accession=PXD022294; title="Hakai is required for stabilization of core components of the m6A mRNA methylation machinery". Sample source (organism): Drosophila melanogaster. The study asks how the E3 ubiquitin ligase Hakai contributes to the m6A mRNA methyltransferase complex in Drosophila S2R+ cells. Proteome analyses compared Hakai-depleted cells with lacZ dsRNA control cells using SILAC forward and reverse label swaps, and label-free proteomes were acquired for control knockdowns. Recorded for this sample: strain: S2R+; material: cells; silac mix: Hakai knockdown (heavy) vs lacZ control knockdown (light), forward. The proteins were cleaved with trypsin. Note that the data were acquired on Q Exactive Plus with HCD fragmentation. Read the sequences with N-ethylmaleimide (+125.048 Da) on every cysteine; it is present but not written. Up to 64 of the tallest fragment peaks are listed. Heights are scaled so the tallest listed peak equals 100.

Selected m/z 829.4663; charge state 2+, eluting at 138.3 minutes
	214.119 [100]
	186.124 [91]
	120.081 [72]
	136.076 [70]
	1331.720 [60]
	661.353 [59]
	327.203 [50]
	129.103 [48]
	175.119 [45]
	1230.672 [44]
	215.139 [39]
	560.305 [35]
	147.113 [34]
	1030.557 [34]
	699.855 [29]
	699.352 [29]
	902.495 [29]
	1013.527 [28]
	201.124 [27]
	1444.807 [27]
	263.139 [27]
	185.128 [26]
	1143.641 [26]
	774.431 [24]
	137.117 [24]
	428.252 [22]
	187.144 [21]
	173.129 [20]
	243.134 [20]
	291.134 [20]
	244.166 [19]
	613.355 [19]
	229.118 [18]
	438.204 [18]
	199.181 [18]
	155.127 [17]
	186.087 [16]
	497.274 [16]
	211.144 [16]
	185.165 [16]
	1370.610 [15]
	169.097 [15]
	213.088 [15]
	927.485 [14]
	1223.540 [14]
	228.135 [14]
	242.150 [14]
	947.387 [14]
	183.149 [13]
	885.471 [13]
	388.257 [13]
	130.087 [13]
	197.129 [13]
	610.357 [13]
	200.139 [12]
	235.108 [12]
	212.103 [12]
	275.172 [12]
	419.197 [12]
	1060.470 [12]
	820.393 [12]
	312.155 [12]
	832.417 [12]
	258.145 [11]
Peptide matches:
1) NVLTSLQQITGDIQK 90%
Mods: none; Chemical formula: C71H124N20O25; Calculated monoisotopic mass: 1656.9046 Da; Bonds covered: 12 of 14; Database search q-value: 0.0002; Source protein: Coiled-coil domain-containing protein 22 homolog (CG9951, Q9VVB4); Residues: 519-533
Labelled peaks:
129.103 y1-H2O
130.087 y1-NH3
147.113 y1
173.129 internal SL-CO
186.124 a2
187.144 internal LT-CO
197.129 internal LT-H2O
201.124 internal SL
214.119 b2
215.139 internal LT
229.118 internal DI
242.150 internal LQ
258.145 y2-NH3
275.172 y2
327.203 b3
388.257 y3
428.252 b4
497.274 b5-H2O
560.305 y5
610.357 b6-H2O
661.353 y6
774.431 y7
885.471 y8-NH3
902.495 y8
1013.527 y9-NH3
1030.557 y9
1143.641 y10
1230.672 y11
1331.720 y12
1444.807 y13